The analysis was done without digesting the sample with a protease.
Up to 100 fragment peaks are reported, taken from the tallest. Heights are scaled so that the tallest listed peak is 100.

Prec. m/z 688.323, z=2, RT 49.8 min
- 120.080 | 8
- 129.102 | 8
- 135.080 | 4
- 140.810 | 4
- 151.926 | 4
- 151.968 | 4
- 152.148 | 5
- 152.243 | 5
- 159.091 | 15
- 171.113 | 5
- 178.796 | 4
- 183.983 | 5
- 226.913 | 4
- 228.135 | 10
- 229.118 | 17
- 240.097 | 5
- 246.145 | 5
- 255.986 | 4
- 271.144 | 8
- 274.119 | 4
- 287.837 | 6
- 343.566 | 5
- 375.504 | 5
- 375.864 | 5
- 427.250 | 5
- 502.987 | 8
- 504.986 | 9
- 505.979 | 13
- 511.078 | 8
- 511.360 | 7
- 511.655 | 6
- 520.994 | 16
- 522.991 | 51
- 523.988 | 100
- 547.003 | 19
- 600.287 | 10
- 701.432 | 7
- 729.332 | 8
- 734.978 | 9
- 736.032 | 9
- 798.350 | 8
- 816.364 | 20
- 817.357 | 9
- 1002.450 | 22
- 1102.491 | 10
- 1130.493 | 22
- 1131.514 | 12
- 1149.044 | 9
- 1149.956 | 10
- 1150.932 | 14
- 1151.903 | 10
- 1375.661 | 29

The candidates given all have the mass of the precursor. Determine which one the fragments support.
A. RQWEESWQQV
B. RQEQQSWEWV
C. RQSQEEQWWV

A, RQWEESWQQV. Tally of matched b and y ions: 6 for A, 0 for B and 0 for C.

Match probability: 0.99
Ion assignments:
Imm-W 159.091
y2-H2O 228.135
y2-NH3 229.118
y2 246.145
b4 600.287
b5 729.332
b6-H2O 798.350
b6 816.364
b7 1002.450
b8 1130.493